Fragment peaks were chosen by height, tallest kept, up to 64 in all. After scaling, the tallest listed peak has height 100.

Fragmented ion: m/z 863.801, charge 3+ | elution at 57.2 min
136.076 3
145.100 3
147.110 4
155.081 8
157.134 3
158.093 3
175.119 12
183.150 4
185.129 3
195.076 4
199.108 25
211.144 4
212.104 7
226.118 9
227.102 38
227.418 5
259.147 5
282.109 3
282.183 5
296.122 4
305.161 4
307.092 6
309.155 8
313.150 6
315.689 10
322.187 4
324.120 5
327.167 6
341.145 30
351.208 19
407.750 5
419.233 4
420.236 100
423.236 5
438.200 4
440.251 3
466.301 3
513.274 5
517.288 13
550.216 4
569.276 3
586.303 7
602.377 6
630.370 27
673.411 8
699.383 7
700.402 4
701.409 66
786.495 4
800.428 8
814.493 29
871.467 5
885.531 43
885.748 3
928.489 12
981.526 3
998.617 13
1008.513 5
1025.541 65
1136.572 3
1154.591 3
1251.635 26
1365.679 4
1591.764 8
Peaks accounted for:
420.236 b1
701.409 b4
1025.541 y9
885.531 b6
227.102 internal-PE
341.145 internal-PEN
814.493 b5
630.370 b3
1251.635 y11
199.108 internal-PE-CO
517.288 b2
998.617 b7
928.489 y8
175.119 y1
226.118 internal-PGA
1591.764 y14
155.081 internal-PG
800.428 y6
586.303 y4
699.383 y5
212.104 internal-NP
602.377 a3
327.167 internal-PGAT
423.236 y3
513.274 y9 2+
1008.513 y9-NH3
871.467 y7
282.183 internal-PLA
1365.679 y12
211.144 internal-PL
322.187 y2
305.161 y2-NH3
183.150 internal-PL-CO
438.200 internal-PENP
440.251 internal-PGATL
1136.572 y10-H2O
185.129 internal-LA
1154.591 y10
158.093 y1-NH3
569.276 y4-NH3
466.301 internal-PLALA
157.134 internal-LA-CO
136.076 immonium Y
Possible sequences:
1. (+304.21)-DPLALALPENPEPGATLYTFR (confidence 0.99)
Theoretical neutral mass: 2588.3793 Da; Intensity explained: 84%; Cleavages seen: 19 of 20; From protein: Protocadherin-16 (DCHS1, A0A452EET0); Species: Capra hircus; Residues the ladder does not order: P8-E9

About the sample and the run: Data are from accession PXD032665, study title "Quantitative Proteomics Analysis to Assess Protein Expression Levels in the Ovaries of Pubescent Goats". Sample from Capra hircus. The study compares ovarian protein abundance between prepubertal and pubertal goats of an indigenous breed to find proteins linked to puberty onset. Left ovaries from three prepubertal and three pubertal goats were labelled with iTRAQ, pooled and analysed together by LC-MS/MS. Experimental condition: strain: Anhui white goat; material: ovary; itraq mix: prepubertal and pubertal ovaries. The peptides come from proteins digested with trypsin. The instrument used was Q Exactive HF.